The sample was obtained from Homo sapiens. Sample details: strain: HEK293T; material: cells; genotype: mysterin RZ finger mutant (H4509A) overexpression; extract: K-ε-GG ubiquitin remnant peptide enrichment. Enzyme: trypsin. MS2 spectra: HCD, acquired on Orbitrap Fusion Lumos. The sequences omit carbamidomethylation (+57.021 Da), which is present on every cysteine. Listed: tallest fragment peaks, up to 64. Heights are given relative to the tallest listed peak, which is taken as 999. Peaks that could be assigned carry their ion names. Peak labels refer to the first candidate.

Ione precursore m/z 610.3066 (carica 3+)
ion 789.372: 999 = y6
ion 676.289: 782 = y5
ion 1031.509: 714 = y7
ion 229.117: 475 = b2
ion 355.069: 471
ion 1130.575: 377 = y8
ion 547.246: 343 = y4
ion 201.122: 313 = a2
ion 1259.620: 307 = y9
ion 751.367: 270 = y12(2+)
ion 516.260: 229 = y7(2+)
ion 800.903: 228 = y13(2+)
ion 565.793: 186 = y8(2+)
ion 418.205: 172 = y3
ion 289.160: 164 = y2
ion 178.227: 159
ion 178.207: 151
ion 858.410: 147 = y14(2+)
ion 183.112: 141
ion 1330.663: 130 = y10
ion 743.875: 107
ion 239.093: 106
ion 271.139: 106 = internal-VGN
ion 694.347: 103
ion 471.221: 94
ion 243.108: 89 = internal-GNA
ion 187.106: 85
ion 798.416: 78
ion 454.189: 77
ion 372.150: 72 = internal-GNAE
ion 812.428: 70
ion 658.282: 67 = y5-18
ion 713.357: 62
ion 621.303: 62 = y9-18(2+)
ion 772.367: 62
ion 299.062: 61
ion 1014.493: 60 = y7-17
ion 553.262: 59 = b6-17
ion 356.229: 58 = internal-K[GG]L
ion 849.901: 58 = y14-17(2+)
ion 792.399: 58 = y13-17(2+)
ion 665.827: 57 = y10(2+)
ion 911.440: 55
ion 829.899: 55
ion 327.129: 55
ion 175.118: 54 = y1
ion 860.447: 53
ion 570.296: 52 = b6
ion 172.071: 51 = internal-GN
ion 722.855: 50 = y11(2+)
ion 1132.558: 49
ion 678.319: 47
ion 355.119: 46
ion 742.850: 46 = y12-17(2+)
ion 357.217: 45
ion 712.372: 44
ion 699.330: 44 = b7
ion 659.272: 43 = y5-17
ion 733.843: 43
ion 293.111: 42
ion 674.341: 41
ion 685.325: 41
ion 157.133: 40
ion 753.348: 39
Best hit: LDVGNAEVK[GG]LEEENR
Conf.: 99%
Mods: a diglycine remnant of ubiquitin on K9
Monoisotopic mass: 1827.8963 Da
Cleavages seen: 14 of 14
From protein: B-cell receptor-associated protein 31 (BCAP31, P51572)
Position in protein: 168-182
Neutral mass: 1827.898 Da
Residues whose order the peaks leave open: none